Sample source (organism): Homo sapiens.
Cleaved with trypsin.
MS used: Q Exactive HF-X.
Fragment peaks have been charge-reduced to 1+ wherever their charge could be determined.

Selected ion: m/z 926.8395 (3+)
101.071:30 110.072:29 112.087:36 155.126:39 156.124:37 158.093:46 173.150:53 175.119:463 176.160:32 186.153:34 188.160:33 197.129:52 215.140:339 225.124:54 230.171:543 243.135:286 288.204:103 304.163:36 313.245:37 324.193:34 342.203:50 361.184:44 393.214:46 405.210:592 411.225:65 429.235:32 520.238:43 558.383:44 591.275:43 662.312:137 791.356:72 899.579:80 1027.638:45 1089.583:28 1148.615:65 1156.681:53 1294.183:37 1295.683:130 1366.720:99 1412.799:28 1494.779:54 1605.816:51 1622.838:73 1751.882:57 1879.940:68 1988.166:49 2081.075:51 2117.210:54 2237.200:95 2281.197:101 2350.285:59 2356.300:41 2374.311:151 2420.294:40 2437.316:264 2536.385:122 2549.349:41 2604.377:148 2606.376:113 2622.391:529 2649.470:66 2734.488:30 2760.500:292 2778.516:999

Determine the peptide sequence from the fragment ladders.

Converting the precursor at m/z 926.8395 (3+) to neutral mass gives 2777.497 Da.

Series: y; read from: C-terminus; start: water plus a proton (19.018):
y1 175.119: +156.101 = R
y2 304.163: +129.044 = E
y3 405.210: +101.047 = T
y4 520.238: +115.028 = D
y5 591.275: +71.037 = A
y6 662.312: +71.037 = A
y7 791.356: +129.044 = E
y8 1148.615: +357.259 = K(+229.16)
y9 1295.683: +147.068 = F
y10 1366.720: +71.037 = A
y11 1494.779: +128.059 = Q
y12 1622.838: +128.059 = Q
y13 1751.882: +129.044 = E
y14 1879.940: +128.058 = Q
y15 2237.200: +357.260 = K(+229.16)
y16 2350.285: +113.085 = L/I
y17 2437.316: +87.031 = S
y18 2536.385: +99.069 = V
y19 2649.470: +113.085 = L/I
From: last y ion; to: whole peptide (MH+); difference: 129.03 = E

Starting from a proton (1.007), the b series reads from the N-terminus:
b2 243.135: +242.128 = maybe E + L/I; order not shown
b3 342.203: +99.068 = V
b4 429.235: +87.032 = S
b6 899.579: +470.344 = maybe K(+229.16) + L/I; order not shown
b7 1027.638: +128.059 = Q
b8 1156.681: +129.043 = E
b10 1412.799: +256.118 = a mass that would fit Q + Q
b 1988.166: +575.367 = a gap, left open
b 2117.210: +129.044 = E
b 2374.311: +257.101 = maybe A + W, or C(+57.02) + P, or E + Q; order not shown
How far from the last b ion to MH+ minus water? 386.18 = a gap, left open

matched_peptide = ELVSLK(+229.16)QEQQAFK(+229.16)EAADTER; calculated_mass = 2777.497 Da. Telling L from I takes more than these masses.

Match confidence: 99%
Assignments: 175.119 y1, 304.163 y2, 405.210 y3, 520.238 y4, 591.275 y5, 662.312 y6, 791.356 y7, 1148.615 y8, 1295.683 y9, 1366.720 y10, 1494.779 y11, 1622.838 y12, 1751.882 y13, 1879.940 y14, 2237.200 y15, 2350.285 y16, 2437.316 y17, 2536.385 y18, 2649.470 y19, 243.135 b2, 342.203 b3, 429.235 b4, 899.579 b6, 1027.638 b7, 1156.681 b8, 1412.799 b10, 1988.166 b13, 2117.210 b14, 2374.311 b17, 158.093 y1-NH3, 1605.816 y12-NH3, 2420.294 y17-NH3, 225.124 b2-H2O, 324.193 b3-H2O, 411.225 b4-H2O, 2356.300 b17-H2O, 1294.183 b19-NH3^2, 215.140 a2, 2778.516 precursor, 558.383 internal-SLK(+229.16), 101.071 imm. Q, 112.087 imm. R-NH3, 230.171 tag ion